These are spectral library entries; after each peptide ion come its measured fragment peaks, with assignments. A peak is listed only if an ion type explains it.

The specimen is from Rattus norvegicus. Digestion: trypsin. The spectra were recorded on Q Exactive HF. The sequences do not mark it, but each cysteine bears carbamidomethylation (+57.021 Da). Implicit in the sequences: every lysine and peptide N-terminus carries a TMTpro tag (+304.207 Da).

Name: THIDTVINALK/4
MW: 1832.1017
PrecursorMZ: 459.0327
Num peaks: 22
110.071 14 imm(H)
223.155 3 int(HI-CO)
228.134 2 int(IN)
251.150 3 int(HI)
305.214 6 whole tag
378.267 3 a1
451.320 100 y1
467.225 3 int(HIDT)
564.404 15 y2
590.836 2 b8-H2O++
635.441 4 y3
872.479 17 b5
943.554 9 a6
953.537 3 b6-H2O
971.548 32 b6
1056.639 8 a7
1084.634 20 b7
1170.682 5 a8
1181.656 2 b8-NH3
1198.675 28 b8
1252.689 2 b9-NH3
1269.712 9 b9
Match probability: 0.99